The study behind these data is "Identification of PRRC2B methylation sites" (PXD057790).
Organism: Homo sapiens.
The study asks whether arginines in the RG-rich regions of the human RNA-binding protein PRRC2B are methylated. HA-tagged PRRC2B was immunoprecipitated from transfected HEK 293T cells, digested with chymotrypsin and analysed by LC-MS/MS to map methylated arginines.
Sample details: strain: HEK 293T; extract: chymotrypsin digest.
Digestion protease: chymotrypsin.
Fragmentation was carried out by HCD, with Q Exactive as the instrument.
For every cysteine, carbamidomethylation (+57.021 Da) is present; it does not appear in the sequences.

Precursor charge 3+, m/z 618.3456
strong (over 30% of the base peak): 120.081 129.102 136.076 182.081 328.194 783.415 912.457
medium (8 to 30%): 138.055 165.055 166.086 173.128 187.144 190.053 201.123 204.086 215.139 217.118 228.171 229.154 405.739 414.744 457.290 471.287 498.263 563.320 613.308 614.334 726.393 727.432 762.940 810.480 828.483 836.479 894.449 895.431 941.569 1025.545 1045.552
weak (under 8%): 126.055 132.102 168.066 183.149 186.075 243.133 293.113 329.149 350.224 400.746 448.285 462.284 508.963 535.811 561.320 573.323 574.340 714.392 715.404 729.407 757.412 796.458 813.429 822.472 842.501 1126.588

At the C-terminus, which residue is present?
Tyrosine (Y).

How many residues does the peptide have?
The peptide is 15 residues long.

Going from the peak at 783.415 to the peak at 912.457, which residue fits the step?
Between the peaks lies a gap of 129.042, matching glutamate (E), for which the residue mass is 129.043.

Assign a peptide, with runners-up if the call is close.
VKKEELTLEGIRQFY (secure)

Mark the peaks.
y6 = 783.42, y7 = 912.46, imm F = 120.08, y1 = 182.08, imm Y = 136.08, y8 = 1025.55, b7 = 828.48, internal LT-28 = 187.14, y4 = 613.31, internal LT = 215.14, b6 = 727.43, b13^2 = 762.94, y5 = 726.39, y7-18 = 894.45, b7^2 = 414.74, b14^2 = 836.48, b8^2 = 471.29, b2 = 228.17, b7-18 = 810.48, y7-17 = 895.43, b7-18^2 = 405.74, b8 = 941.57, internal EL = 243.13, y2 = 329.15, y9 = 1126.59, y13^2 = 813.43, b9^2 = 535.81, b8-18^2 = 462.28

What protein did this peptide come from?
Eukaryotic initiation factor 4A-I (EIF4A1, P60842), residues 236 to 250.